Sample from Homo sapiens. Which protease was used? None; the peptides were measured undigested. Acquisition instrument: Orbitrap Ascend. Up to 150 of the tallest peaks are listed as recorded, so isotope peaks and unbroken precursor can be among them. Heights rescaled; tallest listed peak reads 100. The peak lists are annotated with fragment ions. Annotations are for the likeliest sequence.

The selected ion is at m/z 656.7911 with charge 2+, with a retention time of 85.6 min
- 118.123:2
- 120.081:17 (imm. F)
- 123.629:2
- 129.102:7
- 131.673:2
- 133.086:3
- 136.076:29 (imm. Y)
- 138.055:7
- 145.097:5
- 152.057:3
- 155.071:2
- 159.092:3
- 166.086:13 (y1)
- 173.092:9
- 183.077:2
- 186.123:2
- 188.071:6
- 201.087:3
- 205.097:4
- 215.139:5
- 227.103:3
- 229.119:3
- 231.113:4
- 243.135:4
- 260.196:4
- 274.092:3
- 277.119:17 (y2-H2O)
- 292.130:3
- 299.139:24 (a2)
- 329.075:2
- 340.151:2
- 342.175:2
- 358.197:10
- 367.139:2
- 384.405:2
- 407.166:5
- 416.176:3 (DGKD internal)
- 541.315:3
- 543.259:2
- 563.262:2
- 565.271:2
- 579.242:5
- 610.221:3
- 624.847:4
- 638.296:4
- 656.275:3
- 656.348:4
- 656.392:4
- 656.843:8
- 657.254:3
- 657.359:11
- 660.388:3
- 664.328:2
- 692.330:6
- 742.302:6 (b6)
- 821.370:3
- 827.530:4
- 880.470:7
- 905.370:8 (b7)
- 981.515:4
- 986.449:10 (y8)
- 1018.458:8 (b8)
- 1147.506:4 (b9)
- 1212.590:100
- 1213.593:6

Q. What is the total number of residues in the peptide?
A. Residue count: 10.

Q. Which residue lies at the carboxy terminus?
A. Phenylalanine, symbol F.

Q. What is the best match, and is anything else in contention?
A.
* YYDGKDYIEF [secure]

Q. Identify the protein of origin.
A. Zinc-alpha-2-glycoprotein (AZGP1, P25311), residues 138 to 147.

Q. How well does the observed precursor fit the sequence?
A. Error in ppm: +1.3 (calculated m/z 656.7902).

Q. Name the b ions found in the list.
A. b6, b7, b8 and b9.

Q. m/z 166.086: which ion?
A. m/z 166.086 is y1: the last residue (F), charge 1+.